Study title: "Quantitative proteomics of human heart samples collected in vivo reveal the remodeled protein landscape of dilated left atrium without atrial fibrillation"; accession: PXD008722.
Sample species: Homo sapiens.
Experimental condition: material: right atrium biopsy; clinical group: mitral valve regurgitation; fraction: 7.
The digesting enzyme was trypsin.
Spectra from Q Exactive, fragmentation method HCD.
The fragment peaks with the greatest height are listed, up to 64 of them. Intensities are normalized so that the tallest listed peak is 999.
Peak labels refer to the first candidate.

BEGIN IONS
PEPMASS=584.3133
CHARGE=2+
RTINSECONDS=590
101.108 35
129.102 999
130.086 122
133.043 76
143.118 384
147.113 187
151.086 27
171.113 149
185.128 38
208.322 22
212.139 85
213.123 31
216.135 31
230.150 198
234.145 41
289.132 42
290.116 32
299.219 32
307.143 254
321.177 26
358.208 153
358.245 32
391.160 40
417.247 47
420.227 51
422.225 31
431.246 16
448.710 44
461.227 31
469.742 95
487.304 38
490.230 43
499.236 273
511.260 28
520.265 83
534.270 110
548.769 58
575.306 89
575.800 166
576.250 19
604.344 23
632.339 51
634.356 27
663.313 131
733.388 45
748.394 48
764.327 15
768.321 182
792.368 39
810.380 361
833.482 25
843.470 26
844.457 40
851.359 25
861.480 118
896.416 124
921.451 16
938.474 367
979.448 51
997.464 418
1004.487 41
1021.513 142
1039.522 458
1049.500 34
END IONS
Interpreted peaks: 147.11 y1 +K, 307.14 y2 +C(cam), 420.23 y3 +L, 534.27 y4 +N, 663.31 y5 +E, 810.38 y6 +F, 938.47 y7 +K, 469.74 y7 2+, 1039.52 y8 +T, 520.27 y8 2+, 230.15 b2 +KT, 358.25 b3 +K, 634.36 b5 +FE, 748.39 b6 +N, 861.48 b7 +L, 431.25 b7 2+, 1021.51 b8 +C(cam), 511.26 b8 2+, 129.10 y1-H2O, 130.09 y1-NH3, 289.13 y2-H2O, 290.12 y2-NH3, 792.37 y6-H2O, 921.45 y7-NH3, 461.23 y7-NH3 2+, 212.14 b2-H2O, 213.12 b2-NH3, 487.30 b4-H2O, 843.47 b7-H2O, 844.46 b7-NH3, 1004.49 b8-NH3, 101.11 a1, 833.48 a7, 575.31 p-H2O 2+, 575.80 p-NH3 2+, 391.16 int FEN, 133.04 imm(C(cam))
Top candidate: KTKFENLC(cam)K (confidence 0.99)
Cleavages seen: 8 of 8
Stretches of unproven order: none